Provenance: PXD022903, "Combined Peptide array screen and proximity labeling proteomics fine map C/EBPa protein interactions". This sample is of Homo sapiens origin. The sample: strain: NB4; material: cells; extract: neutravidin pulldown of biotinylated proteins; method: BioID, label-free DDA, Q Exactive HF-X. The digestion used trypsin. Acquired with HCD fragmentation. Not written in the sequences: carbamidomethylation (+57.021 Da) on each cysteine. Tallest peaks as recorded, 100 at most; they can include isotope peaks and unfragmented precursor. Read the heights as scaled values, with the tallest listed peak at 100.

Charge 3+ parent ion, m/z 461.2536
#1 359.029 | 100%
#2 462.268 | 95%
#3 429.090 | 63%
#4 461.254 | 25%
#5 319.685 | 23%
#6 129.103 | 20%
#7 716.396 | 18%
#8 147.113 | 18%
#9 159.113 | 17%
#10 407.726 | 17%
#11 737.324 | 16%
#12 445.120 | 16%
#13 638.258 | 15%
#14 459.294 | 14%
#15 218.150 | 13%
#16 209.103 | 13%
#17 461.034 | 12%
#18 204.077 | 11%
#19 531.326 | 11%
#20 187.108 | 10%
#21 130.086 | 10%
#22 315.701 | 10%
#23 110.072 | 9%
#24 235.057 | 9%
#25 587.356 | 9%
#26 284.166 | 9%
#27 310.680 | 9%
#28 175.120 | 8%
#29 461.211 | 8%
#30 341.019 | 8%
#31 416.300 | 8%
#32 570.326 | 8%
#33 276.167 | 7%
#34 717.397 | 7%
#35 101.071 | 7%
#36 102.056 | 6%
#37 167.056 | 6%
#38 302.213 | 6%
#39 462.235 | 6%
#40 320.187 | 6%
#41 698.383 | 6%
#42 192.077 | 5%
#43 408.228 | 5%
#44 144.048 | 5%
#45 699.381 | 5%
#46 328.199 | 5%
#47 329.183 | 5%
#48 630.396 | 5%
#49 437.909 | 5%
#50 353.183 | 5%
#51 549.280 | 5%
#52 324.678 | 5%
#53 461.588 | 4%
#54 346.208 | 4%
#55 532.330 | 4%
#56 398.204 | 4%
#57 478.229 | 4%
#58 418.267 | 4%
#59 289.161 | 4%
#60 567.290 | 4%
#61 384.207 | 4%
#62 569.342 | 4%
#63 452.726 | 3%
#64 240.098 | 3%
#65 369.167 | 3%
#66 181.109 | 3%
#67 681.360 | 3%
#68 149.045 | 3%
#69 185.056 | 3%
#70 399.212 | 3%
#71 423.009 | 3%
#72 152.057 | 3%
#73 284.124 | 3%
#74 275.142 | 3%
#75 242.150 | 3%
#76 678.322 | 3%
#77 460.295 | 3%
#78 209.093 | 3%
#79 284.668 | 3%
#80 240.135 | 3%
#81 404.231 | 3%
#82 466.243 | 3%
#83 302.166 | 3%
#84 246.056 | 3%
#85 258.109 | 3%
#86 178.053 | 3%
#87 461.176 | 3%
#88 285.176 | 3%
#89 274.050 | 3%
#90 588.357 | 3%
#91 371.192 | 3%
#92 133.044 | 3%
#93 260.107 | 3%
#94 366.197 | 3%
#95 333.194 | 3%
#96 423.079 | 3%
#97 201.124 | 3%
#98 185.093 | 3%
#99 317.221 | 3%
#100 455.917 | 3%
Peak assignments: 147.113 [y1], 218.150 [y2], 346.208 [y3], 459.294 [y4], 587.356 [y5], 716.396 [y6], 209.103 [b2], 466.243 [b4], 567.290 [b5], 398.204 [b7++], 129.103 [y1-H2O], 130.086 [y1-NH3], 201.124 [y2-NH3], 328.199 [y3-H2O], 329.183 [y3-NH3], 570.326 [y5-NH3], 698.383 [y6-H2O], 549.280 [b5-H2O], 275.142 [b5-H2O++], 324.678 [b6-H2O++], 181.109 [a2], 461.254 [p+++], 353.183 [int EQL-H2O], 371.192 [int EQL], 101.071 [imm Q], 102.056 [imm E], 110.072 [imm H], 460.295 [y4 13C], 461.588 [p+++ 13C], 588.357 [y5 13C], 699.381 [y6-H2O 13C], 717.397 [y6 13C]
Best hit: AHKETVEQLQAK, secure
Mods: none
Chemical formula: C59H100N18O20
Monoisotopic mass: 1380.7361 Da
Cleavages seen: 9 of 11
Source protein: Protein FAM76B (FAM76B, Q5HYJ3)
Precursor neutral mass: 1380.739 Da
Residues whose order the peaks leave open: A1-H2, K3-E4